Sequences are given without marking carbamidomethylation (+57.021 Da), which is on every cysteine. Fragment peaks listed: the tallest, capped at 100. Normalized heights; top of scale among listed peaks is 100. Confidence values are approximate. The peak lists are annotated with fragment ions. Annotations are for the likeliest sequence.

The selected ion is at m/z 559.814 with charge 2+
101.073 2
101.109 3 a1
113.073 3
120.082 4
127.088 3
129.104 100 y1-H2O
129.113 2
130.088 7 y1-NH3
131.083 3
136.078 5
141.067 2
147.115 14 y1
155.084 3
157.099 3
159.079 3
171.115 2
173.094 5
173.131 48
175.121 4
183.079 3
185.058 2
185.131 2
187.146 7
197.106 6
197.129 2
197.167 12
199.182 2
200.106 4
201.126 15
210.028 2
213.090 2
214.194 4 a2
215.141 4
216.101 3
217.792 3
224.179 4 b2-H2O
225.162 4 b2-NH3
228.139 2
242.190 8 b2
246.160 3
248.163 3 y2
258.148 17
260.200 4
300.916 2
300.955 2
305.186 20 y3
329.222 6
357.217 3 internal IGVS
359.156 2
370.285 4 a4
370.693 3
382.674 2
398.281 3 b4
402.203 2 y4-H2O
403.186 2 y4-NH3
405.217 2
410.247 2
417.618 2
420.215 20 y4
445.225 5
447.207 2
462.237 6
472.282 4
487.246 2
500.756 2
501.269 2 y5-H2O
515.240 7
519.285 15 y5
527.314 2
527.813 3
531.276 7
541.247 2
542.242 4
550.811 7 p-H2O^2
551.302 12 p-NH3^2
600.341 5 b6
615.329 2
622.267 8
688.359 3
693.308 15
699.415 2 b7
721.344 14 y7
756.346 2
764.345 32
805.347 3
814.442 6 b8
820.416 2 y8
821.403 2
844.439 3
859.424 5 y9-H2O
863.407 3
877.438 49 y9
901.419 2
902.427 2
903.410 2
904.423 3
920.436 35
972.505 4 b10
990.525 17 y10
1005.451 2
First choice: KIGVSDVN[Deamidated]GTK (firm, 99%)
Elemental formula: C47H83N13O18
Calculated mass: 1117.5979 Da
Source protein: ATP-dependent Clp protease ATP-binding subunit (RAK27_12115, A0AAW9JXQ5)
Observed mass: 1117.613 Da
Stretches of unproven order: S5-D6

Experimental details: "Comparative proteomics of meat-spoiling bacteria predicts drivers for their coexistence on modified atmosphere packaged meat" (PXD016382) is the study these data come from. Experimental condition: material: bacterial cells; medium: meat simulation medium; time: exponential growth phase. Digestion enzyme: trypsin. The spectra come from Q Exactive HF-X, and fragmentation was by HCD.